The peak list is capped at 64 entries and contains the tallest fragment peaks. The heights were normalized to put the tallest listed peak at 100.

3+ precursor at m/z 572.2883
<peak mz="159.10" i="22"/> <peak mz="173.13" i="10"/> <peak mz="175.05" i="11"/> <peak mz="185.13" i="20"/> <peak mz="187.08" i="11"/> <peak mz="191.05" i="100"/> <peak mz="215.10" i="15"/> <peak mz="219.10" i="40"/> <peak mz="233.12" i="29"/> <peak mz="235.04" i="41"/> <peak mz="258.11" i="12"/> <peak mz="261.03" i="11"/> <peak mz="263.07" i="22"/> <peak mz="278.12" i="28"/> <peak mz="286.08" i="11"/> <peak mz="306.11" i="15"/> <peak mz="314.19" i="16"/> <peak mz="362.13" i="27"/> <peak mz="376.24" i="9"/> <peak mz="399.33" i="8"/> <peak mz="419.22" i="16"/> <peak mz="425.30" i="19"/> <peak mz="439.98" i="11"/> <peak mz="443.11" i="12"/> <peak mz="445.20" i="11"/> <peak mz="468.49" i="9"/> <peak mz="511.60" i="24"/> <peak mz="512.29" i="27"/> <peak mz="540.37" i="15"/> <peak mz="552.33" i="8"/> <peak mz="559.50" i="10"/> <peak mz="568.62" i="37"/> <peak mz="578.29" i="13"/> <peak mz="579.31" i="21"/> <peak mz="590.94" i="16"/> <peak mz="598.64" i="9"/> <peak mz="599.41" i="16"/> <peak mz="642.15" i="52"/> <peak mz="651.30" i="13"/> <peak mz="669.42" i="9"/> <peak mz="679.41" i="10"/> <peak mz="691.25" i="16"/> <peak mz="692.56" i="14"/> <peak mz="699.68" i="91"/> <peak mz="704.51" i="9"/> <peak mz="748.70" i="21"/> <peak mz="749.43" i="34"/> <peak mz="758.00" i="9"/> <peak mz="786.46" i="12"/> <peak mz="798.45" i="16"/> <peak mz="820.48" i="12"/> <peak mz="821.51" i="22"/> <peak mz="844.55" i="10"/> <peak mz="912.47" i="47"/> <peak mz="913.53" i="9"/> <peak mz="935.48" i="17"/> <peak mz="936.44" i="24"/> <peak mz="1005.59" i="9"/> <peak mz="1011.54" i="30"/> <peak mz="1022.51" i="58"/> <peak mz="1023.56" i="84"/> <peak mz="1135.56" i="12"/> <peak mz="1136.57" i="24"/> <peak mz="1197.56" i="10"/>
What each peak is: 175.05 y1, 425.30 y3, 540.37 y4, 669.42 y5, 798.45 y6, 912.47 y7, 1011.54 y8, 1197.56 y9, 599.41 y9^2, 306.11 b2, 419.22 b3, 704.51 b5, 651.30 y5-H2O, 278.12 a2, 913.53 y7+i
Sequences that fit:
#1 (cam)-TFLVWVNEEDHLR 70%
#2 another sequence or form 30%
Neutral mass: 1713.843 Da

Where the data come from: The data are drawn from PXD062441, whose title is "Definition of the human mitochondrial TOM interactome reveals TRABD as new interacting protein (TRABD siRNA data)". Organism(s): Homo sapiens. Sample details: strain: HEK293 Flp-In T-REx; material: whole cell lysate; medium: SILAC DMEM high glucose with 10% dialyzed FBS; time: 72 h after siRNA transfection; silac mix: TRABD siRNA versus non-targeting siRNA. The digest was prepared with trypsin. The mass spectrometer used was Orbitrap Ascend, with HCD as the fragmentation method. The fragment scans are low resolution (about ±0.5 m/z).